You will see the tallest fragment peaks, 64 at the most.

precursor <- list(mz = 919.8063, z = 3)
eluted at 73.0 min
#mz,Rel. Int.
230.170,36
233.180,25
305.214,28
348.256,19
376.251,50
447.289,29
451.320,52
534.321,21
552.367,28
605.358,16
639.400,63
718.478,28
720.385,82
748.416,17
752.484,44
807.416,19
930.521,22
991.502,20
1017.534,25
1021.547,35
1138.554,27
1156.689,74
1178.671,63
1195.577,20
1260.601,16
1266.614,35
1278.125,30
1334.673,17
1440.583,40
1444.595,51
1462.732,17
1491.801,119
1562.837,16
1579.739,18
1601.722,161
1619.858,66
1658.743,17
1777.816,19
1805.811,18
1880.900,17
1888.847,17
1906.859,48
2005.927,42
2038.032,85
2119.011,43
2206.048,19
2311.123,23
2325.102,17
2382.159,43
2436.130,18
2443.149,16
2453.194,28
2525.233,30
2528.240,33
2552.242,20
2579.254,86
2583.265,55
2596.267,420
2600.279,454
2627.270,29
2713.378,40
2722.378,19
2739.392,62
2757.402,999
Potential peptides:
1) [+304.2071]-AASADSTTEGAPTDGFTVLSTK[+304.2071] plus a sodium ion in place of a proton (+21.982 Da), site not determined, 90%
Taxon: Rattus norvegicus
Fragment matches:
2757.402 prec
1601.722 b14
1491.801 y11
2038.032 y17
720.385 b5
1156.689 y8
1619.858 y13
639.400 y3
451.320 y1
376.251 b1
1906.859 b17
752.484 y4
2119.011 b19
2382.159 y21
2005.927 b18
1266.614 b11
447.289 b2
305.214 intact tag
552.367 y2
1138.554 b9
2311.123 y20
534.321 b3
991.502 b8-H2O
1195.577 b10
807.416 b6
2206.048 b20
348.256 a1
1777.816 a16
1805.811 b16
1658.743 b15
1888.847 b17-H2O
1562.837 y12
605.358 b4

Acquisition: The sample was prepared from Rattus norvegicus. Conditions of this sample: material: hippocampus; time: aged (70 weeks old at start); tmt mix: ethanol gavage and water gavage rats; fraction: 22. Digestion: trypsin. MS used: Q Exactive HF.